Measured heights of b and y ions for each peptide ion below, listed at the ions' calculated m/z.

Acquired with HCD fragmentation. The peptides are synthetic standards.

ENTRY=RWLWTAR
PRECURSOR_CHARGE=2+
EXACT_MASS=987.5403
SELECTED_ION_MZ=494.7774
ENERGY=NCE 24
MZ        height    assignment
175.1190  999       y(1)
246.1561  70        y(2)
343.1877  49        b(2)
456.2718  120       b(3)
533.2831  63        y(4)
642.3511  230       b(4)
646.3671  211       y(5)
743.3987  175       b(5)
814.4359  749       b(6)
832.4464  723       y(6)

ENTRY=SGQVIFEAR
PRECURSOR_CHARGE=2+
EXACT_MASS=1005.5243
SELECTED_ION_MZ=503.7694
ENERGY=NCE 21
MZ        height    assignment
145.0608  86        b(2)
175.1190  31        y(1)
246.1561  99        y(2)
261.6372  2         y(4)++
273.1194  600       b(3)
318.1792  25        y(5)++
367.7134  5         y(6)++
372.1878  522       b(4)
375.1987  138       y(3)
431.7427  168       y(7)++
460.2534  29        y(8)++
485.2718  226       b(5)
522.2671  782       y(4)
632.3402  47        b(6)
635.3511  999       y(5)
734.4196  596       y(6)
761.3828  18        b(7)
832.4199  6         b(8)
862.4781  22        y(7)
919.4996  9         y(8)

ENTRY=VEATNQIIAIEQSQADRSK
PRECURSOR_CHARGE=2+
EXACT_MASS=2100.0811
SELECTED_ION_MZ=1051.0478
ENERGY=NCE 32
MZ        height    assignment
147.1128  29        y(1)
229.1183  242       b(2)
234.1448  26        y(2)
300.1554  76        b(3)
390.2459  183       y(3)
401.2031  50        b(4)
505.2729  45        y(4)
515.2460  82        b(5)
576.3100  47        y(5)
643.3046  165       b(6)
704.3686  81        y(6)
756.3887  137       b(7)
791.4006  158       y(7)
850.9500  36        y(15)++
869.4727  43        b(8)
901.4738  59        y(16)++
919.4592  243       y(8)
936.9923  57        y(17)++
940.5098  44        b(9)
1001.5136 47        y(18)++
1048.5018 549       y(9)
1161.5858 400       y(10)
1232.6229 985       y(11)
1345.7070 999       y(12)
1458.7911 306       y(13)
1586.8496 95        y(14)
1700.8926 49        y(15)

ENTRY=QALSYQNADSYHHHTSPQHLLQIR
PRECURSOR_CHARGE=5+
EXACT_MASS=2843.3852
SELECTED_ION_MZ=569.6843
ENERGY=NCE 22
MZ        height    assignment
175.1190  18        y(1)
200.1030  54        b(2)
288.2030  8         y(2)
313.1870  51        b(3)
321.7185  9         y(5)++
390.2480  17        y(6)++
400.2191  68        b(4)
416.2616  24        y(3)
443.9177  20        y(11)+++
489.6040  28        y(12)+++
502.8036  51        y(8)++
529.3456  82        y(4)
535.2903  64        y(13)+++
563.2824  700       b(5)
585.2607  11        b(15)+++
589.6448  54        y(14)+++
596.8435  38        y(10)++
618.6555  192       y(15)+++
642.4297  36        y(5)
656.9977  999       y(16)+++
665.3729  23        y(11)++
680.6768  421       y(17)+++
691.3409  79        b(6)
718.6911  830       y(18)+++
733.9024  26        y(12)++
761.3773  82        y(19)+++
805.3839  54        b(7)
815.7318  14        y(20)+++

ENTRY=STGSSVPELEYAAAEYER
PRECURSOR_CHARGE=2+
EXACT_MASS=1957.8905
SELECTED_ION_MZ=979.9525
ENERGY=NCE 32
MZ        height    assignment
175.1190  36        y(1)
189.0870  34        b(2)
246.1084  26        b(3)
304.1616  10        y(2)
333.1405  36        b(4)
420.1725  26        b(5)
467.2249  43        y(3)
519.2409  29        b(6)
596.2675  27        y(4)
667.3046  47        y(5)
720.8357  60        y(12)++
738.3417  69        y(6)
770.3699  5         y(13)++
809.3788  75        y(7)
972.4421  122       y(8)
1101.4847 109       y(9)
1214.5688 93        y(10)
1343.6113 40        y(11)
1440.6642 999       y(12)
1539.7325 25        y(13)
1626.7646 20        y(14)
1770.8181 4         y(16)

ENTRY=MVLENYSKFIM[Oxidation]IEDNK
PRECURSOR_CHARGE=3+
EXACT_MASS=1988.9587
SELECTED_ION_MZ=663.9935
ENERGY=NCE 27
MZ        height    assignment
147.1128  53        y(1)
231.1162  492       b(2)
261.1557  310       y(2)
344.2002  78        b(3)
376.1827  79        y(3)
439.7180  8         y(7)++
473.2428  32        b(4)
505.2253  65        y(4)
556.7759  8         b(9)++
577.2997  20        y(9)++
587.2858  40        b(5)
618.3093  90        y(5)
620.8157  94        y(10)++
686.8356  9         b(11)++
702.3474  106       y(11)++
750.3491  62        b(6)
759.3689  351       y(12)++
765.3447  134       y(6)
823.8901  336       y(13)++
878.4288  49        y(7)
880.4322  999       y(14)++
929.9664  150       y(15)++
965.4761  18        b(8)
1025.4972 67        y(8)
1112.5444 24        b(9)
1153.5922 16        y(9)
1240.6241 27        y(10)

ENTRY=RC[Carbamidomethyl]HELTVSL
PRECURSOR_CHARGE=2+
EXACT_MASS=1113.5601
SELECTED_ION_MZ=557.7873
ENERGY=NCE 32
MZ        height    assignment
132.1019  187       y(1)
219.1339  695       y(2)
292.1239  625       b(4)++
317.1390  33        b(2)
318.2024  35        y(3)
348.6660  735       b(5)++
399.1898  999       b(6)++
419.2500  11        y(4)
448.7240  186       b(7)++
454.1979  244       b(3)
492.2400  205       b(8)++
583.2405  512       b(4)
696.3246  422       b(5)
797.3723  562       b(6)
896.4407  357       b(7)
983.4727  72        b(8)

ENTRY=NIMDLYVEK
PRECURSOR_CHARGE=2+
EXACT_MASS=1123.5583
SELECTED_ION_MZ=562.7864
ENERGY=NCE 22
MZ        height    assignment
147.1128  15        y(1)
228.1343  444       b(2)
276.1554  26        y(2)
359.1747  52        b(3)
375.2238  25        y(3)
449.2230  21        y(7)++
474.2017  16        b(4)
505.7650  45        y(8)++
538.2871  37        y(4)
587.2858  9         b(5)
651.3712  46        y(5)
750.3491  5         b(6)
766.3981  192       y(6)
849.4175  4         b(7)
897.4387  999       y(7)
1010.5227 11        y(8)

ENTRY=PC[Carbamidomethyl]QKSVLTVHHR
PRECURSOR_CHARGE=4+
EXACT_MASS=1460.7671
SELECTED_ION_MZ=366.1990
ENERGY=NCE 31
MZ        height    assignment
156.5926  108       y(2)++
175.1190  907       y(1)
225.1220  676       y(3)++
258.0907  405       b(2)
274.6562  165       y(4)++
312.1779  802       y(2)
325.1801  568       y(5)++
381.7221  766       y(6)++
386.1493  245       b(3)
402.2352  62        y(10)+++
431.2563  165       y(7)++
449.2368  999       y(3)
455.5787  218       y(11)+++
474.7723  125       y(8)++
514.2442  66        b(4)
548.3052  573       y(4)
649.3528  610       y(5)
762.4370  341       y(6)